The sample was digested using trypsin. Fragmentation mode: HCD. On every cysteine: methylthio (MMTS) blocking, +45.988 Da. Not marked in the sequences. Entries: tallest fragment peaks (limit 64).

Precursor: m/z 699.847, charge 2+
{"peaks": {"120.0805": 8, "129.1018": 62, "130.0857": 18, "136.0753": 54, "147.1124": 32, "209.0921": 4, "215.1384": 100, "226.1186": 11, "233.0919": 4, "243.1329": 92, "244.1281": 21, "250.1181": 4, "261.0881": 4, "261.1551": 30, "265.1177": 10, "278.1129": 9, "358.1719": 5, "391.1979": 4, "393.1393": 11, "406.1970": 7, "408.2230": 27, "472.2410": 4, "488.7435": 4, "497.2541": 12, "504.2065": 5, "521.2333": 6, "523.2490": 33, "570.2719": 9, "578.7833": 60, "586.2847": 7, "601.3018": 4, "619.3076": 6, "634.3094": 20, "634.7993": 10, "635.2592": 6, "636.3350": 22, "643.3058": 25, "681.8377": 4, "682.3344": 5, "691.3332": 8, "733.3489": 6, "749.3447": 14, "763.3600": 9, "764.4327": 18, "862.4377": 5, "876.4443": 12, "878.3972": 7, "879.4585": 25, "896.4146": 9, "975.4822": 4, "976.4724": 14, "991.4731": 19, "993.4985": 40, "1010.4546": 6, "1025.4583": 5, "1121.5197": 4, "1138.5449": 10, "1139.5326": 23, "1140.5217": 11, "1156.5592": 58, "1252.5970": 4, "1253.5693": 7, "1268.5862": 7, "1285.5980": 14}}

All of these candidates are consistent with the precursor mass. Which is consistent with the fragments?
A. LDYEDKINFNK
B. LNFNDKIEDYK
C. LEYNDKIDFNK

C (LEYNDKIDFNK). b and y ions matched: 9 for A, 5 for B and 21 for C.

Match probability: 0.99
Matched peaks:
147.1124 → y1
261.1551 → y2
408.2230 → y3
523.2490 → y4
636.3350 → y5
764.4327 → y6
879.4585 → y7
993.4985 → y8
497.2541 → y8++
1156.5592 → y9
578.7833 → y9++
1285.5980 → y10
643.3058 → y10++
243.1329 → b2
406.1970 → b3
635.2592 → b5
763.3600 → b6
876.4443 → b7
991.4731 → b8
1138.5449 → b9
1252.5970 → b10
129.1018 → y1-H2O
130.0857 → y1-NH3
244.1281 → y2-NH3
391.1979 → y3-NH3
619.3076 → y5-NH3
862.4377 → y7-NH3
975.4822 → y8-H2O
976.4724 → y8-NH3
488.7435 → y8-NH3++
1139.5326 → y9-NH3
570.2719 → y9-NH3++
1268.5862 → y10-NH3
634.7993 → y10-NH3++
1121.5197 → b9-NH3
215.1384 → a2
691.3332 → prec-NH3++
250.1181 → internal YN-CO
278.1129 → internal YN
358.1719 → internal NDK
393.1393 → internal YND
472.2410 → internal DKID
521.2333 → internal YNDK
120.0805 → immonium F
136.0753 → immonium Y